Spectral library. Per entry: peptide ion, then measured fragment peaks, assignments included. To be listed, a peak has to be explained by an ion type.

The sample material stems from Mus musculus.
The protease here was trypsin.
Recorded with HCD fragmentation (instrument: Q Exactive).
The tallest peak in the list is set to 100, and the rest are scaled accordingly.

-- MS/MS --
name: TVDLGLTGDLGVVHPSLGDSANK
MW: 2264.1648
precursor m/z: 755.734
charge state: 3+
# Ion m/z;Relative;ion
159.076;4;internal TG
171.111;8;internal LG
173.128;100;a2
187.106;11;internal VD-CO
187.143;4;internal LT-CO
197.127;4;internal LT-H2O
201.123;65;b2
215.101;12;internal VD
215.137;7;internal LT
229.116;10;internal DL
261.154;13;y2
274.102;10;internal TGD
286.138;25;internal DLG
298.139;4;b3-H2O
316.149;64;b3
419.224;20;y4
468.244;11;b5-H2O
591.271;10;y6
640.831;8;y13++
772.408;4;b16-H2O++
783.402;9;y16++
791.386;13;y8
833.919;23;y17++
870.430;4;y9-H2O
871.420;9;y9-NH3
888.437;69;y9
890.453;12;y18++
910.451;4;y19-NH3++
918.969;17;y19++
1025.497;31;y10
1124.554;18;y11
1280.659;18;y13
1393.730;7;y14
Reliability: highly likely, 90%

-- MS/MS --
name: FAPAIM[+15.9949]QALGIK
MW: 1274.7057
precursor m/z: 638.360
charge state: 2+
# Ion m/z;Relative;ion
101.071;7;imm Q
120.081;100;imm F
129.102;43;y1-H2O
130.086;20;y1-NH3
147.111;30;y1
191.117;20;a2
219.111;9;b2
282.180;18;internal PAI
317.216;16;y3
430.300;7;y4
497.305;9;y10-CH4SO++
529.304;80;y10++
629.392;8;y6
712.430;20;y7-CH4SO
776.424;27;y7
825.510;8;y8-CH4SO
889.504;19;y8
896.554;7;y9-CH4SO
960.542;15;y9
1057.585;19;y10
Reliability: almost certain, 99%